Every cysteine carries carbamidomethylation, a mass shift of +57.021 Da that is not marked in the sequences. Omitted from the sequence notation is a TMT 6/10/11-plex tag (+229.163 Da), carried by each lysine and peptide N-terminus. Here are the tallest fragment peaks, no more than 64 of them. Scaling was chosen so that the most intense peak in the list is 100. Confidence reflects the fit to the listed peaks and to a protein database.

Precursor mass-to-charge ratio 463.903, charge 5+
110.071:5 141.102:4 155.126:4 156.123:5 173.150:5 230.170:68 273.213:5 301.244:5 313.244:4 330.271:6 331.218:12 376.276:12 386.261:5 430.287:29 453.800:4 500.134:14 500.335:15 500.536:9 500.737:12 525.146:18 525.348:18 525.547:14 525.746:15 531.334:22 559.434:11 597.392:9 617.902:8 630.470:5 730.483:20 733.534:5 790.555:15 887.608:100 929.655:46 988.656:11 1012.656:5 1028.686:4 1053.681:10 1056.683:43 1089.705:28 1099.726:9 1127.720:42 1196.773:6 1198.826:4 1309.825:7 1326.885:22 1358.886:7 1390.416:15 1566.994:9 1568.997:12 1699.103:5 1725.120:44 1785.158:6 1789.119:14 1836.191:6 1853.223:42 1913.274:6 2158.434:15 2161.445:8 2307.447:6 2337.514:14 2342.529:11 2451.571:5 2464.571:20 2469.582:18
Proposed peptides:
#1 TVTPAKAVTTPGKK [near certain, 99%]
PTMs: only the fixed ones
Chemical formula: C94[13C]16H191N21[15N]4O27
Theoretical neutral mass: 2314.4759 Da
Share of listed intensity explained: 43%
Bonds covered: 11 of 13
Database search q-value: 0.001
Protein: Nucleolin (NCL, P19338)
Protein positions: 97-110
Measured neutral mass: 2314.479 Da
Order not fixed by the main ion series: P4-K6
Fragment annotation:
intact tag 230.17
b1 331.22
y1 376.28
b2 430.29
b3 531.33
internal-PAKA 597.39
y2 733.53
y3 790.56
y4 887.61
y5 988.66
a6 1028.69
b6 1056.68
y6 1089.71
a7 1099.73
b7 1127.72
b9-H2O 1309.83
y11 1785.16

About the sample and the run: The sample material stems from Homo sapiens. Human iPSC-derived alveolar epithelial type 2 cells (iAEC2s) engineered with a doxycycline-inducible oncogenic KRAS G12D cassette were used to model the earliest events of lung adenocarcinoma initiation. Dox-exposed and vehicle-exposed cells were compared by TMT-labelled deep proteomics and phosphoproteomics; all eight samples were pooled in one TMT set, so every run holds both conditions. Conditions of this sample: strain: iPSC line with NKX2-1 GFP and SFTPC tdTomato reporters; material: iPSC-derived alveolar epithelial type 2 cells; genotype: doxycycline-inducible KRAS G12D in AAVS1; extract: phosphopeptide enrichment; tmt mix: doxycycline vs vehicle. Digest: trypsin. MS/MS acquired on Q Exactive HF-X. Fragment peaks have been charge-reduced to 1+ wherever their charge could be determined.